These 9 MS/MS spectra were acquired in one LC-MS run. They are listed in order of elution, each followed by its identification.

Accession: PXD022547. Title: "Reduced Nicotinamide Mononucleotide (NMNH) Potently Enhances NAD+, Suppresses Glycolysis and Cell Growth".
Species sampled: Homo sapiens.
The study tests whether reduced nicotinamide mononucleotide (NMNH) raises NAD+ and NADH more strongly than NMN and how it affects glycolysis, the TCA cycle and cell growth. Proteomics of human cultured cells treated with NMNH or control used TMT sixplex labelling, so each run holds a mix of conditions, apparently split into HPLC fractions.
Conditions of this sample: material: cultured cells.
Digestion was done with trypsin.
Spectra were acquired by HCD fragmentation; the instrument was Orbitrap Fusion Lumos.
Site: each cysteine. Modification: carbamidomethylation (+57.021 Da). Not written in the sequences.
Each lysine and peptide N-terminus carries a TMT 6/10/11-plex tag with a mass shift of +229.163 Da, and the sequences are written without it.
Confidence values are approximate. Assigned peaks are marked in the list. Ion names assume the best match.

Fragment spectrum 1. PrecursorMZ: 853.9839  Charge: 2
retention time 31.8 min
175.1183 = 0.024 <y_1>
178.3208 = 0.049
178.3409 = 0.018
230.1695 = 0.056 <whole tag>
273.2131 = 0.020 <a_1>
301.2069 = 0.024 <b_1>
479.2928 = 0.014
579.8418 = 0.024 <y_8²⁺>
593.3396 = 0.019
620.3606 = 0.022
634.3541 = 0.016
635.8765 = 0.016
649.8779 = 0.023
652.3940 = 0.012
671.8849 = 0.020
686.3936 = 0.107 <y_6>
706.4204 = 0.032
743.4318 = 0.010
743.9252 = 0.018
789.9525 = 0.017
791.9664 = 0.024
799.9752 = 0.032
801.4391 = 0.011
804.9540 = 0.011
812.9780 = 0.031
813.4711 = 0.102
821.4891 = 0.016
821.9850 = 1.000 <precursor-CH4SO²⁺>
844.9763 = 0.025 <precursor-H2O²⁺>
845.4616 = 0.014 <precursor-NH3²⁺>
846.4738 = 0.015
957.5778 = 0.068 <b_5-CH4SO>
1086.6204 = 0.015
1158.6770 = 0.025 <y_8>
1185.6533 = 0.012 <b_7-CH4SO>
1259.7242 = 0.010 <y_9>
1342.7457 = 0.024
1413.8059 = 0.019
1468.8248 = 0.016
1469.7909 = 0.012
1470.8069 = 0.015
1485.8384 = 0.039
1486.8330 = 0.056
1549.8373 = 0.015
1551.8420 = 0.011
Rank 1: AM[+15.9949]TKDNNLLGR
Match confidence: 0.90
Mods: oxidation on M2 | Chemical formula: C66[13C]8H129N19[15N]2O22S | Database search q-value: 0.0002 | Residues whose order the peaks leave open: K4-D5, N6-G10

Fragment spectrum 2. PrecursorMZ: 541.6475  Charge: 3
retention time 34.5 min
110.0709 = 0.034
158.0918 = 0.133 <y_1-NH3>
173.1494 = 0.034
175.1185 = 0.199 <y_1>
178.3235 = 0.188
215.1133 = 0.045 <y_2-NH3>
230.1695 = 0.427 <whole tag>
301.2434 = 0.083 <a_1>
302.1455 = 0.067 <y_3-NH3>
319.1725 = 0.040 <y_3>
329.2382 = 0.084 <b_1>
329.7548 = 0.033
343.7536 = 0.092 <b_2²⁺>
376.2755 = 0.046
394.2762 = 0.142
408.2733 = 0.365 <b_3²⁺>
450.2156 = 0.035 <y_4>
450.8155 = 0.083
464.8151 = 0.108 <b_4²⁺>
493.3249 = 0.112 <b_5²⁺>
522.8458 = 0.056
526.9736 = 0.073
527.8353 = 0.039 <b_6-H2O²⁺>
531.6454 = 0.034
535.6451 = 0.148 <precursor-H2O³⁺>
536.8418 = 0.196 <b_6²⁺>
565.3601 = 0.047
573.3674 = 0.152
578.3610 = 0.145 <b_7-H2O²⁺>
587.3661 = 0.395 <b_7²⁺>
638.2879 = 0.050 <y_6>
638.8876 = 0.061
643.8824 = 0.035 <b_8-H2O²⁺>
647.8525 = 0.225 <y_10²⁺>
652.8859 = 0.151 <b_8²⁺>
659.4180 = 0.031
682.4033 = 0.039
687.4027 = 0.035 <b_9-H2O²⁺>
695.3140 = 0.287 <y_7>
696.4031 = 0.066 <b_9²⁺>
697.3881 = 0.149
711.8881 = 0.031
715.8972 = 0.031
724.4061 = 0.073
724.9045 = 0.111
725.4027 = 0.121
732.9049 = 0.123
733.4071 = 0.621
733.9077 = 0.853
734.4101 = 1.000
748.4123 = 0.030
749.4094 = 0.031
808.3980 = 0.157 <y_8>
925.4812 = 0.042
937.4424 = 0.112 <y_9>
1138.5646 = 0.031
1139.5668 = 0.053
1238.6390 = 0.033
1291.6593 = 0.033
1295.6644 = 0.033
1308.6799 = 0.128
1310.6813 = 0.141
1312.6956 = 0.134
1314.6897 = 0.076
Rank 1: VKEIGSTMSGR
Match confidence: 0.99
Mods: only the fixed ones | Chemical formula: C63[13C]8H125N17[15N]2O21S | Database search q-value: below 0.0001 | From protein: Histone deacetylase complex subunit SAP18 (SAP18, O00422) | Residues whose order the peaks leave open: none

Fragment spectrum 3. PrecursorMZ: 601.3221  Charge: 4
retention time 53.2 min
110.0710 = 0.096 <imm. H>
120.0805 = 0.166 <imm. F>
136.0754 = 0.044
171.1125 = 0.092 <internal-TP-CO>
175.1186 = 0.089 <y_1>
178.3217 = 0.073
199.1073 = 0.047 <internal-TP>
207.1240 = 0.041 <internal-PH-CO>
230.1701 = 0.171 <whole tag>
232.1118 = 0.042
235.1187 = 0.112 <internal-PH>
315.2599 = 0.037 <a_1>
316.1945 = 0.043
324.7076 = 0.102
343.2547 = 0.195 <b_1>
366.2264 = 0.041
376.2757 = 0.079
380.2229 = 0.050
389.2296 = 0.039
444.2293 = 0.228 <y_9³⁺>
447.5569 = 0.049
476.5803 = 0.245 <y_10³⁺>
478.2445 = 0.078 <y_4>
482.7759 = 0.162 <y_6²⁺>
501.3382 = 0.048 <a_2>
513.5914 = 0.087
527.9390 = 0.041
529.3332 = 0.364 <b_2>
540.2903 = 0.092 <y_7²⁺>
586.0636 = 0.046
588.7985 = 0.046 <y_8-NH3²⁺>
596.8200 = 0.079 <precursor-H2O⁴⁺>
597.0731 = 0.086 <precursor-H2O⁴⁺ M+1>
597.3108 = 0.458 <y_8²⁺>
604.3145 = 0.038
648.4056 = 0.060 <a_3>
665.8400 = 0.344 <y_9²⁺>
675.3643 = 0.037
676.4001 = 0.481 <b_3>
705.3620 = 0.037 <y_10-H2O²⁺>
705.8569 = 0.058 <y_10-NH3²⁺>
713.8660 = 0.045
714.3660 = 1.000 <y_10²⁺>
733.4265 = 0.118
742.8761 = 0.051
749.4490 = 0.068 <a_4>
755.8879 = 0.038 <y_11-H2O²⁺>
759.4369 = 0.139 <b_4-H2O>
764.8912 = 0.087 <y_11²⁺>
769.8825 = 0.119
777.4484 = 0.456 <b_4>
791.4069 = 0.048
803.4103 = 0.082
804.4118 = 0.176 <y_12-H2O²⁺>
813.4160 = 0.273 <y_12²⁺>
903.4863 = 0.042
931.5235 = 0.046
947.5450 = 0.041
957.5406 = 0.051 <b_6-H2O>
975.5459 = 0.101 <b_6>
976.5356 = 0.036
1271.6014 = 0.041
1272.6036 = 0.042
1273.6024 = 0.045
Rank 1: LWFTPTPHNDKEAMTR
Match confidence: 0.99
Mods: only the fixed ones | Chemical formula: C103[13C]8H170N26[15N]2O29S | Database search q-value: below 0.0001 | From protein: Nipped-B-like protein (NIPBL, Q6KC79) | Residues whose order the peaks leave open: K11-E12, A13-T15

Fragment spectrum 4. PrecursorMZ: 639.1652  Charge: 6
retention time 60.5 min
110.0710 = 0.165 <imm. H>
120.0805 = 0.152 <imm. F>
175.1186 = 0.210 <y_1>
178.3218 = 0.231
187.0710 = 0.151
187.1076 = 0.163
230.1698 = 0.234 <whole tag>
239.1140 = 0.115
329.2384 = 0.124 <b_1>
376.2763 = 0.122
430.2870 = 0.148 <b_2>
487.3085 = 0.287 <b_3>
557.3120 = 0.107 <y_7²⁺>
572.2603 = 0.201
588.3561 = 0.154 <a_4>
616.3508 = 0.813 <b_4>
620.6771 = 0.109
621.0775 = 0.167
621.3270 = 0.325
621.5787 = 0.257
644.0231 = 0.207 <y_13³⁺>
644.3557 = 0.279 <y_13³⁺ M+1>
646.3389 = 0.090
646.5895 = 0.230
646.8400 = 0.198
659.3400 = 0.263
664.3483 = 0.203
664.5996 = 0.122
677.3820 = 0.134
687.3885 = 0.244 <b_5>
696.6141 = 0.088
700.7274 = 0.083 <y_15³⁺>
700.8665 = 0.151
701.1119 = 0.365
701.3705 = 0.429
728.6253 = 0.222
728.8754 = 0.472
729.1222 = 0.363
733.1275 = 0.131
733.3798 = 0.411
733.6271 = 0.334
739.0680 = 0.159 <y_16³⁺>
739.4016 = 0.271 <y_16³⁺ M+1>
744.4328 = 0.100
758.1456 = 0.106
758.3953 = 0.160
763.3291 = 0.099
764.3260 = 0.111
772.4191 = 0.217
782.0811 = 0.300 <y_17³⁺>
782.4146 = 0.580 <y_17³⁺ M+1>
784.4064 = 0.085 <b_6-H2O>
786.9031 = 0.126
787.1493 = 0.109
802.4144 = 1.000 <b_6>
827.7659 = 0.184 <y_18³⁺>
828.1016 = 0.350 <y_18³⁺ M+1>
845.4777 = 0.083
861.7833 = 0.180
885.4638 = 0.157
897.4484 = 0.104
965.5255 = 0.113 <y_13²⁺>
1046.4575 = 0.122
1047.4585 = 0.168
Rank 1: VTGEADVEFATHEDAVAAMAKDKANMQHR
Match confidence: 0.90
Mods: only the fixed ones | Chemical formula: C155[13C]12H268N43[15N]3O52S2 | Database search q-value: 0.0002 | From protein: Heterogeneous nuclear ribonucleoprotein H2 (HNRNPH2, P55795) | Residues whose order the peaks leave open: V7-T11, A15-V16, A17-D22, K23-H28

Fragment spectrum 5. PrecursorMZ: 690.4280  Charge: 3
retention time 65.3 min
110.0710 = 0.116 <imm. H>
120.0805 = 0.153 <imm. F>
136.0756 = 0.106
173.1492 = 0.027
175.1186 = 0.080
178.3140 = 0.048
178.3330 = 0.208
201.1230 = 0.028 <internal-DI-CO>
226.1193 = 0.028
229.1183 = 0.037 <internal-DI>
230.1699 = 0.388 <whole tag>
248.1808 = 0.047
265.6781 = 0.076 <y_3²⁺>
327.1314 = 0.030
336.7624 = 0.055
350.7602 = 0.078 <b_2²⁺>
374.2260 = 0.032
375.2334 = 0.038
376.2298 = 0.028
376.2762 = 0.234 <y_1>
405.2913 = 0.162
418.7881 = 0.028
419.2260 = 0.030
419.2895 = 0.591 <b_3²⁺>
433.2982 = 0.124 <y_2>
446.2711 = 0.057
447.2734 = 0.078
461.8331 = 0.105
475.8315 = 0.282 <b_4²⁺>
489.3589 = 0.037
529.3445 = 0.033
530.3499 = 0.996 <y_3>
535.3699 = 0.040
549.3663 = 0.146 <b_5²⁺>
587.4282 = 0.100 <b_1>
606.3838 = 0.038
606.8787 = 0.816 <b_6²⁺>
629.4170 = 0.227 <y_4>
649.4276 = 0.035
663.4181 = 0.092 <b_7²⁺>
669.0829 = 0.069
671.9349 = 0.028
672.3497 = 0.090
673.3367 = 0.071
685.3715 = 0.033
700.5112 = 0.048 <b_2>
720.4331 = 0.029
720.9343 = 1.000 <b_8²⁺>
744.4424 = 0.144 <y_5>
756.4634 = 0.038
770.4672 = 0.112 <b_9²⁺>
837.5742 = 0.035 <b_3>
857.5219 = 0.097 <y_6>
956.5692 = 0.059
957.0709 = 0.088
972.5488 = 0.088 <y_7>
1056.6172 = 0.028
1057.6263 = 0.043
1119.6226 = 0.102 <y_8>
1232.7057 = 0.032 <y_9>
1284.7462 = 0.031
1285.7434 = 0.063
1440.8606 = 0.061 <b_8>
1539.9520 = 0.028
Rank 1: KIHLFDIDVPGK
Match confidence: 0.99
Mods: only the fixed ones | Chemical formula: C89[13C]12H164N19[15N]3O23 | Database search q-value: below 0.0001 | From protein: Omega-amidase NIT2 (NIT2, Q9NQR4) | Residues whose order the peaks leave open: none

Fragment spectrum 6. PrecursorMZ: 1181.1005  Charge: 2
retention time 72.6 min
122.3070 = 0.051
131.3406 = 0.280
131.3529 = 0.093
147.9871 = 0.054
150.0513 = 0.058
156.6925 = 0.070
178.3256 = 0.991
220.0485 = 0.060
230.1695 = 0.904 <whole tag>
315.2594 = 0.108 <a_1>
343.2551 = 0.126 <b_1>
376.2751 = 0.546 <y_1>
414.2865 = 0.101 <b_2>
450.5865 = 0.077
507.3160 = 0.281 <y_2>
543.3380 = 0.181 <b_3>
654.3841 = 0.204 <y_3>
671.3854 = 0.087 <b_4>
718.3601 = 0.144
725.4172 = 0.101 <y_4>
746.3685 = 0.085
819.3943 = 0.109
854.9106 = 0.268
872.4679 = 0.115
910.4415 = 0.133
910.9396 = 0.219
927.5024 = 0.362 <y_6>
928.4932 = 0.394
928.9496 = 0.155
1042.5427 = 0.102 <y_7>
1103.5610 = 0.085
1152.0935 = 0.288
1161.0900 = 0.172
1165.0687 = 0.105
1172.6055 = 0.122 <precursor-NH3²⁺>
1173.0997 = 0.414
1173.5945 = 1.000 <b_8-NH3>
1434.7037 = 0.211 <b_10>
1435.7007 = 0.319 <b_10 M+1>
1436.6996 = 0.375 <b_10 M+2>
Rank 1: LAEQAERYEDMAAFMK
Match confidence: 0.99
Mods: only the fixed ones | Chemical formula: C98[13C]8H167N23[15N]2O31S2 | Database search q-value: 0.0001 | From protein: 14-3-3 protein sigma (SFN, P31947) | Residues whose order the peaks leave open: A5-E9, M11-A12

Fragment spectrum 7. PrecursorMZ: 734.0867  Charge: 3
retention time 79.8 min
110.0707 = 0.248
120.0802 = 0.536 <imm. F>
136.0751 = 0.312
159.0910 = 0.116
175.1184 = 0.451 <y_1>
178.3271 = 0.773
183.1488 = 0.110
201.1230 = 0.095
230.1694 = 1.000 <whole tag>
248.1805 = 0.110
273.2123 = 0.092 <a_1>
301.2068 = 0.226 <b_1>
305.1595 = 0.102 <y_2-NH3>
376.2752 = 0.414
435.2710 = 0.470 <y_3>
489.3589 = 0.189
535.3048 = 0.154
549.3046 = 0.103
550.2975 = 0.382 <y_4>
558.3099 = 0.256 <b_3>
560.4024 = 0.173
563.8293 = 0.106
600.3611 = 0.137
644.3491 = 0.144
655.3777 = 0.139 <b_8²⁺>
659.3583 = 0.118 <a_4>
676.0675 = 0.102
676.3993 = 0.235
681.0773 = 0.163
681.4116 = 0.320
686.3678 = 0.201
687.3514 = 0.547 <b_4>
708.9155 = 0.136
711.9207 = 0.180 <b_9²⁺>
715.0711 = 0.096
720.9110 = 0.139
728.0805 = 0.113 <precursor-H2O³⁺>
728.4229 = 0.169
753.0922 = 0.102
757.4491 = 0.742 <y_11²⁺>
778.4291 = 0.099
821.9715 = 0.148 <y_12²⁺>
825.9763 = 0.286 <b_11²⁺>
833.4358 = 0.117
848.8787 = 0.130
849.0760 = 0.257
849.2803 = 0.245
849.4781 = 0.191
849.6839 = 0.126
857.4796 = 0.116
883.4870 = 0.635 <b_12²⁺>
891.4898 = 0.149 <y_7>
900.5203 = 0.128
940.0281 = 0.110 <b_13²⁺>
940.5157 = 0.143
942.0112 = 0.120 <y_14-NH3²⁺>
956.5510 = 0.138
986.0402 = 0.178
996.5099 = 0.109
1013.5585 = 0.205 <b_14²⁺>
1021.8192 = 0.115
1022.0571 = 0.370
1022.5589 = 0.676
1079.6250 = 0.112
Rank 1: AQEEPPAKLLDDLFR
Match confidence: 0.99
Mods: only the fixed ones | Chemical formula: C94[13C]8H164N22[15N]2O29 | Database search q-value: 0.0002 | From protein: Apoptotic chromatin condensation inducer in the nucleus (ACIN1, Q9UKV3) | Residues whose order the peaks leave open: Q2-E3, P5-K8, L10-D11

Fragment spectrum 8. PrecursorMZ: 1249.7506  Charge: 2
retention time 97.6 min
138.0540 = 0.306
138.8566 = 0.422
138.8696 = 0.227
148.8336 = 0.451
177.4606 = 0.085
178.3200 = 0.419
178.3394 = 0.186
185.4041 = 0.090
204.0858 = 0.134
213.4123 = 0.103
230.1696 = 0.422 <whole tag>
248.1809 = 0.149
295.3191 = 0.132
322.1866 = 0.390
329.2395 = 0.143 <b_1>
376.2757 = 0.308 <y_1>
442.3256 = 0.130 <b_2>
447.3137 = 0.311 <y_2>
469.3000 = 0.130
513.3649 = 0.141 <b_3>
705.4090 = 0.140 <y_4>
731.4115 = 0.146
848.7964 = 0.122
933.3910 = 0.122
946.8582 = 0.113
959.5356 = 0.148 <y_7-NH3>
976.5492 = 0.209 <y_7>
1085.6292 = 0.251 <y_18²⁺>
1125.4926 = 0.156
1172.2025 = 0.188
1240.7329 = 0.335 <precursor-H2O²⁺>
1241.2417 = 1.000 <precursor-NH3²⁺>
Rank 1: VLAVTAIRENLISALEEAK
Match confidence: 0.90
Mods: only the fixed ones | Chemical formula: C106[13C]8H198N26[15N]2O33 | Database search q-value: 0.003 | From protein: Trifunctional purine biosynthetic protein adenosine-3 (GART, P22102) | Residues whose order the peaks leave open: V4-I12, S13-L15

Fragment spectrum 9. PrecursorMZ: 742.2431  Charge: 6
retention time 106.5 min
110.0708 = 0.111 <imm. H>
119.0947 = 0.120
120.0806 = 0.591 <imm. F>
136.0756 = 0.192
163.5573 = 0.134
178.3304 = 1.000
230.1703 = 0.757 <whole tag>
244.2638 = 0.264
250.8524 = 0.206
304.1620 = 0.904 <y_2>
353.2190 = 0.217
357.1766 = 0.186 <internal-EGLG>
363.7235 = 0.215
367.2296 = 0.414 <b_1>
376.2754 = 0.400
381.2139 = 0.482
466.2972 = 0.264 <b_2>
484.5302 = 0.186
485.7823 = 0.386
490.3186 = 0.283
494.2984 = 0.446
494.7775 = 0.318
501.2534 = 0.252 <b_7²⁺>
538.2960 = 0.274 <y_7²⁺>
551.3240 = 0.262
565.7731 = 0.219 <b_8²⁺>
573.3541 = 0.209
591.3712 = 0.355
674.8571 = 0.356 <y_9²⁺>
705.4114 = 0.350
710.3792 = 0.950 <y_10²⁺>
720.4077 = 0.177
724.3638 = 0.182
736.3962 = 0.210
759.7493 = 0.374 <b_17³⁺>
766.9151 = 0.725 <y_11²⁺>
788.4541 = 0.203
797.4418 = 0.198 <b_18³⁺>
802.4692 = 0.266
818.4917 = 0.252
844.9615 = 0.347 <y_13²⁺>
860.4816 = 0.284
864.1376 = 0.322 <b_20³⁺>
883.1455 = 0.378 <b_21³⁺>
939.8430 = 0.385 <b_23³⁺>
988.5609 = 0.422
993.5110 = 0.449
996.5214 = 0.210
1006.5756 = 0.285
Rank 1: HVFGESDELIGQKVAHALAEGLGVIACIGEKLDER
Match confidence: 0.90
Mods: only the fixed ones | Chemical formula: C188[13C]12H326N49[15N]3O59S | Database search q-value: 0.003 | From protein: Triosephosphate isomerase (TPI1, P60174) | Residues whose order the peaks leave open: F3-D7, L9-A17, A19-E20, C27-I28, G29-D33, E34-R35